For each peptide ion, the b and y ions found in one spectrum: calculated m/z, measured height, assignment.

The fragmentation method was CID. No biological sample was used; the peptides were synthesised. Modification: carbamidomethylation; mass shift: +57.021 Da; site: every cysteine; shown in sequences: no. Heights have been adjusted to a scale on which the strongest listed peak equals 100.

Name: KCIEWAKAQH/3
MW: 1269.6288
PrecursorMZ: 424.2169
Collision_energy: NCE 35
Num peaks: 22
156.077 16 y1
242.137 8 y4++
284.135 5 y2
289.133 5 b2
355.172 11 y3
359.173 7 b5++
370.696 38 y6++
394.692 5 b6++
402.217 13 b3
458.739 3 b7++
483.267 11 y4
491.759 18 y8++
494.258 5 b8++
531.260 11 b4
554.305 62 y5
558.287 36 b9++
571.774 100 y9++
717.339 5 b5
740.384 30 y6
788.376 7 b6
869.426 3 y7
987.508 2 b8

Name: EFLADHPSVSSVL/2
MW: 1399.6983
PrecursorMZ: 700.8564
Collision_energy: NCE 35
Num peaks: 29
231.170 3 y2
277.118 2 b2
357.166 2 b6++
390.202 1 b3
405.234 2 y4
413.227 2 y8++
461.239 2 b4
470.740 7 y9++
498.743 6 b9++
504.303 2 y5
506.259 1 y10++
542.259 5 b10++
562.801 6 y11++
576.266 16 b5
585.775 17 b11++
591.335 5 y6
635.309 100 b12++
636.335 28 y12++
688.388 5 y7
713.325 6 b6
825.446 2 y8
897.410 2 b8
940.473 4 y9
996.479 9 b9
1011.511 5 y10
1083.510 6 b10
1124.595 3 y11
1170.543 11 b11
1269.611 3 b12

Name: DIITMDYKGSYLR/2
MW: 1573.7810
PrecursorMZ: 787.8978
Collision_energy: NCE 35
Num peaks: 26
229.118 2 b2
288.203 2 y2
342.202 9 b3
443.250 24 b4
451.266 5 y3
501.256 5 y8++
538.298 11 y4
566.776 13 y9++
574.291 4 b5
595.320 68 y5
617.300 99 y10++
673.842 100 y11++
689.317 12 b6
700.842 3 b12++
723.415 35 y6
730.384 40 y12++
852.381 6 b7
886.478 54 y7
1001.505 69 y8
1037.497 5 b9
1124.529 2 b10
1132.546 39 y9
1233.593 55 y10
1287.593 2 b11
1346.677 8 y11
1400.677 4 b12

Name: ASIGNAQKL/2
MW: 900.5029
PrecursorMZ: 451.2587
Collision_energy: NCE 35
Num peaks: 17
132.102 4 y1
260.197 12 y2
272.160 3 b3
287.171 3 y5++
329.182 5 b4
372.224 22 y7++
385.711 47 b8++
388.255 5 y3
415.740 10 y8++
443.225 100 b5
459.293 3 y4
514.262 3 b6
573.336 9 y5
630.357 22 y6
642.321 10 b7
743.441 5 y7
770.416 13 b8